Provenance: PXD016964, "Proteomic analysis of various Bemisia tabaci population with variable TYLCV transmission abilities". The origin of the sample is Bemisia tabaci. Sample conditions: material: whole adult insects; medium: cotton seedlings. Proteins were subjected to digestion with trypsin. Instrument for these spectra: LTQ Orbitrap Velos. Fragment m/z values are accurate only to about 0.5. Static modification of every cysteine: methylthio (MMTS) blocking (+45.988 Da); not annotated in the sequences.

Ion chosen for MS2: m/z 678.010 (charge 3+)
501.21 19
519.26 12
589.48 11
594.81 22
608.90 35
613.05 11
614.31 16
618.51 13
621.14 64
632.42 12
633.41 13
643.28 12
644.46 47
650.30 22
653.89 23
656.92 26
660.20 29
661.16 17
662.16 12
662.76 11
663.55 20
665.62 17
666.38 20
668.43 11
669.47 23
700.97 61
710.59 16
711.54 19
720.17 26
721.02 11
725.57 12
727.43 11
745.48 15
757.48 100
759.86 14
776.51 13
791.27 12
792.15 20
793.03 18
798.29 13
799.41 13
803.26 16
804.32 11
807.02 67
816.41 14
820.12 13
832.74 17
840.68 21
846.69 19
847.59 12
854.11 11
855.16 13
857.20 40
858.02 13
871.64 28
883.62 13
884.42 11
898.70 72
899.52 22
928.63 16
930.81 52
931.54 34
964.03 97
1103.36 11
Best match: LGVGSACIGGGQGIALLVENAS (highly likely)
Modified residues: only the fixed ones | Chemical formula: C85H146N24O29S2 | Bonds covered: 9 of 21 | From protein: 3-ketoacyl-CoA thiolase, mitochondrial (BEMITA_LOCUS1918, A0A9P0A1J3) | Residues: 378-399 | Species: Bemisia tabaci | Observed mass: 2031.008 Da | Order not shown by the fragments: L1-G13
Labelled peaks: 519.26 (y5), 632.42 (y6), 745.48 (y7), 816.41 (y8), 1103.36 (b13), 608.90 (b14++), 644.46 (b15++), 700.97 (b16++), 757.48 (b17++), 807.02 (b18++), 871.64 (b19++), 928.63 (b20++), 964.03 (b21++), 727.43 (y7-H2O)